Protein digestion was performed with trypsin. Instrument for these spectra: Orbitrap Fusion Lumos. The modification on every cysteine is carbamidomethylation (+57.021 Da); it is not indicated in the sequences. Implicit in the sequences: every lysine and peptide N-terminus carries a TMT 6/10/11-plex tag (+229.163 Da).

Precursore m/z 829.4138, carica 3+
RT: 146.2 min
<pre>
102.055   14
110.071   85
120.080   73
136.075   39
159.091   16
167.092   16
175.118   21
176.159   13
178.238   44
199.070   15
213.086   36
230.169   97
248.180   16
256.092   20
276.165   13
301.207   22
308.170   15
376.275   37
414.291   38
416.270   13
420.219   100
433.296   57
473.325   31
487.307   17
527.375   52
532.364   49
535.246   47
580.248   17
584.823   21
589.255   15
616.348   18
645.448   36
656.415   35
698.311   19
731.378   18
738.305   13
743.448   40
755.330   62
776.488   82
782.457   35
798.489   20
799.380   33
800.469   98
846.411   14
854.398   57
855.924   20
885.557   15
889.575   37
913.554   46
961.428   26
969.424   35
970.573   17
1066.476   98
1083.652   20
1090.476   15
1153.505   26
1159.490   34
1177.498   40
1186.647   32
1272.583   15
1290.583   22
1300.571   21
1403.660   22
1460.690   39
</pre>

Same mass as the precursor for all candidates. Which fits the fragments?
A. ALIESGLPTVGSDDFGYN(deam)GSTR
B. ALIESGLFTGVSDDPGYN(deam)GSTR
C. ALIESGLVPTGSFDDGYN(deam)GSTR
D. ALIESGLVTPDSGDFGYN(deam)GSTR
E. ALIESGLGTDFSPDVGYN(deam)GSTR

Answer: E, ALIESGLGTDFSPDVGYN(deam)GSTR. The matched b and y ions number 13 for A, 13 for B, 13 for C, 13 for D and 20 for E.

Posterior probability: 99%
Peak annotations: 420.219 [y4] | 800.469 [b6] | 1066.476 [y10] | 230.169 [whole tag] | 120.080 [immonium F] | 755.330 [y7] | 854.398 [y8] | 527.375 [b3] | 535.246 [y5] | 913.554 [b7] | 743.448 [b5] | 136.075 [immonium Y] | 414.291 [b2] | 213.086 [int PD] | 656.415 [b4] | 782.457 [b6-H2O] | 969.424 [y9] | 1186.647 [b10] | 1153.505 [y11] | 301.207 [b1] | 175.118 [y1] | 1300.571 [y12] | 698.311 [y6] | 970.573 [b8] | 885.557 [a7] | 102.055 [immonium E] | 738.305 [y7-NH3] | 276.165 [y2]